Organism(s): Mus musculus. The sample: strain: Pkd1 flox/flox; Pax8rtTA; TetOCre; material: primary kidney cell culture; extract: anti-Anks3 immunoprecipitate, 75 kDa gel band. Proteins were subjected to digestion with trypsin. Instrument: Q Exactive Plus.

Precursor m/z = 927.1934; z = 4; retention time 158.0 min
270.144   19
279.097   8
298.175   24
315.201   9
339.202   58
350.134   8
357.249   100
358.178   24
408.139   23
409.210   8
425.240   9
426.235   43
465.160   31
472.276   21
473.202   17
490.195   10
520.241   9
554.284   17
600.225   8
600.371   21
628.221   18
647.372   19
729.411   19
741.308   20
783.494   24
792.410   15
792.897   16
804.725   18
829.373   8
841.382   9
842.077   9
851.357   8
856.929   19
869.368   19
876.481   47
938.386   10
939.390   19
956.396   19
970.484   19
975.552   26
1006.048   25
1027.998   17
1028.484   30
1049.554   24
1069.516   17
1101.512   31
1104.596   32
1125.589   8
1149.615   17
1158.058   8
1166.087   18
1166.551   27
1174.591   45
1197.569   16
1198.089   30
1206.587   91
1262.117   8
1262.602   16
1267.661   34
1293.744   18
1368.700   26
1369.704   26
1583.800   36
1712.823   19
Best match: GYEDYLQSPLQPLM(+15.99)DNLESQTYEVFEKDPIK (0.99)
Molecular formula: C166H249N37O57S
Precursor error: +0.0 ppm
Protein: Protein arginine N-methyltransferase 5 (Prmt5, Q8CIG8)
Residues: 303-333
Organism: Mus musculus
Observed mass: 3704.744 Da
Peak assignments: 357.25 [y(3)]; 1206.59 [y(20)²⁺]; 339.20 [internal-PLQ]; 876.48 [y(7)]; 1174.59 [y(20)-CH4SO²⁺]; 426.24 [internal-LQSP]; 1583.80 [y(13)]; 1267.66 [y(10)]; 1104.60 [y(9)]; 465.16 [b(4)]; 1101.51 [y(18)²⁺]; 975.55 [y(8)]; 1369.70 [y(11) isotope]; 1368.70 [y(11)]; 298.18 [internal-SPL]; 358.18 [internal-PLM(+15.99)]; 408.14 [internal-YED]; 600.37 [y(5)]; 472.28 [y(4)]; 741.31 [b(6)]; 729.41 [y(6)]; 869.37 [b(7)]; 970.48 [y(16)²⁺]; 956.40 [b(8)]; 1712.82 [y(14)]; 856.93 [y(14)²⁺]; 804.73 [y(20)³⁺]; 628.22 [b(5)]; 1069.52 [y(18)-CH4SO²⁺]; 1028.00 [y(17)²⁺]; 1197.57 [y(20)-H2O²⁺]; 792.41 [y(13)²⁺]; 490.20 [internal-LM(+15.99)DN]; 938.39 [b(8)-H2O]; 520.24 [internal-DYLQ]; 600.23 [a(5)]; 350.13 [b(3)]; 279.10 [internal-DY]; 851.36 [b(7)-H2O]; 1158.06 [y(19)²⁺]